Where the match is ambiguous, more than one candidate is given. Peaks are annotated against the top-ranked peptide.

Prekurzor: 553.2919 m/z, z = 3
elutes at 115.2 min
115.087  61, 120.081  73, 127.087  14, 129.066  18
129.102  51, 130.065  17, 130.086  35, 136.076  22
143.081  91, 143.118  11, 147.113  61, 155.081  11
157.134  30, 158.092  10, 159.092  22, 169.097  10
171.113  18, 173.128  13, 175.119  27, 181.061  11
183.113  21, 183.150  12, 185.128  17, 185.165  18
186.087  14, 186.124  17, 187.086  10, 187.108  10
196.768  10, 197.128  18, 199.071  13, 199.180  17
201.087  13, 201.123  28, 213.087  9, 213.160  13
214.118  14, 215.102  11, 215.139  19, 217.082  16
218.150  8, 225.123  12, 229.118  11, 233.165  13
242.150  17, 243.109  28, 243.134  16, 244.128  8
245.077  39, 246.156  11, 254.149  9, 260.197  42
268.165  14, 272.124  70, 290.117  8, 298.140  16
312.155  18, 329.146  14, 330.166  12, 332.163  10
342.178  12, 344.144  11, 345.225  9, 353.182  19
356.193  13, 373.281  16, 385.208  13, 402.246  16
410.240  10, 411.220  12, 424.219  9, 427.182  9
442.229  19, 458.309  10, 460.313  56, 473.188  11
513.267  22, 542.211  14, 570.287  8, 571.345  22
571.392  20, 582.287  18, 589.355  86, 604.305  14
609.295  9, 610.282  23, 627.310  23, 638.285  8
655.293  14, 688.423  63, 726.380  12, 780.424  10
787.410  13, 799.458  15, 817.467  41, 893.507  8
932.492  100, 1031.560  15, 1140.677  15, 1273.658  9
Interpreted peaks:
y1 +K 147.113
y2 +I 260.197
y3 +L 373.281
y4 +S 460.313
y5 +E 589.355
y6 +V 688.423
y7 +E 817.467
y8 +D 932.492
y9 +V 1031.560
y12 +GAN 1273.658
b2 +AA 143.081
b3 +E 272.124
b4 +L 385.208
b5 +G 442.229
b6 +A 513.267
b7 +N 627.310
b8 +V 726.380
y1-H2O 129.102
y1-NH3 130.086
y5-H2O 571.345
y7-H2O 799.458
b5-H2O 424.219
b7-H2O 609.295
b7-NH3 610.282
a2 115.087
a3 244.128
internal GA 129.066
internal LG-CO 143.118
internal AN-CO 158.092
internal LG 171.113
internal SL-CO 173.128
internal SL-H2O 183.113
internal AN 186.087
internal NV-CO 186.124
internal VD-CO 187.108
internal ES-H2O 199.071
internal AE 201.087
internal SL 201.123
internal NV 214.118
internal VD 215.102
internal EL-CO 215.139
internal ES 217.082
internal EL-H2O 225.123
internal EV 229.118
internal LGA 242.150
internal GAN 243.109
internal EL 243.134
internal DE 245.077
internal ESL-H2O 312.155
internal NVD 329.146
internal ESL 330.166
internal GANV 342.178
internal VDE 344.144
internal LGAN 356.193
internal DEVE 473.188
Sequence: AAELGANVDEVESLIK (confidence 0.99)
Modified residues: none; Elemental formula: C71H120N18O27; Calculated mass: 1656.8570 Da; Protein match: Spectrin beta chain (sptbn2, A0A8C4DBY1); Location: 2079-2094; Species: Dicentrarchus labrax; Precursor neutral mass: 1656.854 Da; Stretches of unproven order: none

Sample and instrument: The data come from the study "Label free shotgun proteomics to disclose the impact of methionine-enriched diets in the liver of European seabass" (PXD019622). The sample was prepared from Dicentrarchus labrax. Liver protein extracted in urea/thiourea/CHAPS, 2-D cleanup, SP3 preparation, Trypsin/LysC digestion; nanoLC on 50 cm C18 EASY-Spray column coupled to Q Exactive, positive DDA top-10 HCD; TOP3 precursor-intensity label-free quantification. Sample details: material: liver; time: 85 days of feeding. Digestion protease: trypsin. For these measurements the instrument was Q Exactive.